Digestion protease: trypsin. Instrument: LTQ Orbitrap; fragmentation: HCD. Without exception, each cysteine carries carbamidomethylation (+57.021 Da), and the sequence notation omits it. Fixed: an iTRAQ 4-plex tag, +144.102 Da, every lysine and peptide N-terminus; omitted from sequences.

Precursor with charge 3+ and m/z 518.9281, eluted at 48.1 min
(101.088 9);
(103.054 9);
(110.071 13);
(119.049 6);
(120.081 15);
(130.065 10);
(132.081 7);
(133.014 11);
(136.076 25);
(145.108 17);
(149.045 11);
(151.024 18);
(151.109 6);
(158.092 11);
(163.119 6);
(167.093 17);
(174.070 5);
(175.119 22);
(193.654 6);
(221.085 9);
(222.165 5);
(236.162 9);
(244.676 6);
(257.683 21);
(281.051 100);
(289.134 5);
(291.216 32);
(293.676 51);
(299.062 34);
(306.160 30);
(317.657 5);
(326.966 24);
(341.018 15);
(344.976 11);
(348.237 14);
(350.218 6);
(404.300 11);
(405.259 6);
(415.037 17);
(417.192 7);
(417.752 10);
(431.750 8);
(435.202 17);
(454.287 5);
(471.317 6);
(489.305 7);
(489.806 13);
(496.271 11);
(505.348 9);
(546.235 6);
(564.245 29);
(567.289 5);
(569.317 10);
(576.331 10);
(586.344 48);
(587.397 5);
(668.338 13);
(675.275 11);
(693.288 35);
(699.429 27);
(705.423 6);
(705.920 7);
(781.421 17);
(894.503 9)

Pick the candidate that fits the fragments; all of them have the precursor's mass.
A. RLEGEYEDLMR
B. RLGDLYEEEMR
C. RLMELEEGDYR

B = RLGDLYEEEMR. Matches among the b and y ions: 3 for A, 14 for B and 2 for C.

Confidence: secure
Identified fragments:
136.076	imm(Y)
145.108	intact tag
151.109	b1++
158.092	y1-NH3
175.119	y1
236.162	b3++
289.134	y2-NH3
293.676	b4++
306.160	y2
350.218	b5++
417.192	y3-H2O
431.750	b6++
435.202	y3
454.287	b3-NH3
471.317	b3
496.271	b7++
546.235	y4-H2O
564.245	y4
569.317	b4-NH3
586.344	b4
675.275	y5-H2O
693.288	y5
699.429	b5